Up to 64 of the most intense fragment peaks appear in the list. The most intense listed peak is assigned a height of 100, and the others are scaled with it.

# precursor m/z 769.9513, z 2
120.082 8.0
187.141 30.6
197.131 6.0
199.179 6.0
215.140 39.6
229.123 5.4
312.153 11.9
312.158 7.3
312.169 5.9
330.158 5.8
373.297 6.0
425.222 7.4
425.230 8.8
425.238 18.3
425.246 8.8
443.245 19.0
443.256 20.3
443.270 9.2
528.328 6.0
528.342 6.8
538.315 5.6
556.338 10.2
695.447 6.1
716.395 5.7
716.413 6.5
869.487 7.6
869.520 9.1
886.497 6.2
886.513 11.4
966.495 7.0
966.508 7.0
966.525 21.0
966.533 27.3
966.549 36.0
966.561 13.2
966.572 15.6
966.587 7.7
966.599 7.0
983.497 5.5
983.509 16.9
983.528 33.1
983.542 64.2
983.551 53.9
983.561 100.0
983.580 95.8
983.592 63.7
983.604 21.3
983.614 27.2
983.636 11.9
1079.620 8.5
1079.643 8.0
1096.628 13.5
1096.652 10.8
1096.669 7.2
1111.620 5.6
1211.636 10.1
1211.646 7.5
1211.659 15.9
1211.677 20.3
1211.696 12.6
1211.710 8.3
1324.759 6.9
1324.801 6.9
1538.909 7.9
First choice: TLIDLPGITRVAVGN (0.90)
Modified residues: none
Share of listed intensity explained: 30%
Backbone bonds with an ion: 6 of 14
Source protein: Interferon-induced GTP-binding protein Mx1 (MX1, P20591)
Location: 175-189
Species: Homo sapiens
Observed mass: 1537.888 Da
Assignments: 716.413 is y7, 886.513 is y9, 983.561 is y10, 1096.652 is y11, 1211.677 is y12, 1324.759 is y13, 215.140 is b2, 443.245 is b4, 556.338 is b5, 869.487 is y9-NH3, 966.533 is y10-NH3, 1079.620 is y11-NH3, 197.131 is b2-H2O, 425.238 is b4-H2O, 187.141 is a2, 528.342 is a5

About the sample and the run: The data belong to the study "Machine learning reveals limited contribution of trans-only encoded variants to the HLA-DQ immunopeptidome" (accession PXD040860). The sample under study is from Homo sapiens. Conditions of this sample: run type: fraction series; strain: IHW09090; material: HLA-homozygous B lymphoblastoid cells; medium: RPMI with 15% fetal bovine serum and sodium pyruvate; extract: HLA-DQ-bound peptides (SPVL3 antibody affinity eluate); fraction: RP-HPLC fraction 24. The spectra come from peptides that were not subjected to protease digestion. Mass spectrometer: TripleTOF 5600.